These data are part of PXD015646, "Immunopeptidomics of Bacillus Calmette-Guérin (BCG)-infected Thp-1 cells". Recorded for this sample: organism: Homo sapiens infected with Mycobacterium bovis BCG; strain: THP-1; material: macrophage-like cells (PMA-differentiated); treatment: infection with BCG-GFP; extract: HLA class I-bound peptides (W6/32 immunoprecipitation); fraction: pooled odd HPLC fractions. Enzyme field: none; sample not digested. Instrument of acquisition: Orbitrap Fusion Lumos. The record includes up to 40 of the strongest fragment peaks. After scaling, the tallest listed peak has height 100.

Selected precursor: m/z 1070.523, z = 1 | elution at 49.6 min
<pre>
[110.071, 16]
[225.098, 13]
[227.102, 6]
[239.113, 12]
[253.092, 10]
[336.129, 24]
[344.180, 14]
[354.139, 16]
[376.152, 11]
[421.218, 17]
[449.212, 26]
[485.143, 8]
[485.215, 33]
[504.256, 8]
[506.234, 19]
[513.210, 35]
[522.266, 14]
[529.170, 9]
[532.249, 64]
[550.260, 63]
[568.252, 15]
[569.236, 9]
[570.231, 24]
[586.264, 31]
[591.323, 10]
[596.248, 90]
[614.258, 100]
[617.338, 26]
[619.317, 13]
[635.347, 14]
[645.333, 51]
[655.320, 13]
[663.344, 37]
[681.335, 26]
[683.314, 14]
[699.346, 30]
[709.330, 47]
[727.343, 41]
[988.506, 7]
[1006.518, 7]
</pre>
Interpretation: LM[Oxidation]DHTIPEV
How sure: 98%
Formula: C46H75N11O16S | Calculated monoisotopic mass: 1069.5114 Da | Matched intensity: 61% | Cleavages seen: 4 of 8 | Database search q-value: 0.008 | Measured neutral mass: 1069.516 Da
Annotation:
  344.180 y3
  376.152 b3
  513.210 b4
  614.258 b5
  727.343 b6
  449.212 b4-CH4SO
  550.260 b5-CH4SO
  596.248 b5-H2O
  663.344 b6-CH4SO
  709.330 b6-H2O
  485.215 a4
  586.264 a5
  699.346 a6
  1006.518 prec-CH4SO
  336.129 internal DHT-H2O
  354.139 internal DHT
  110.071 imm(H)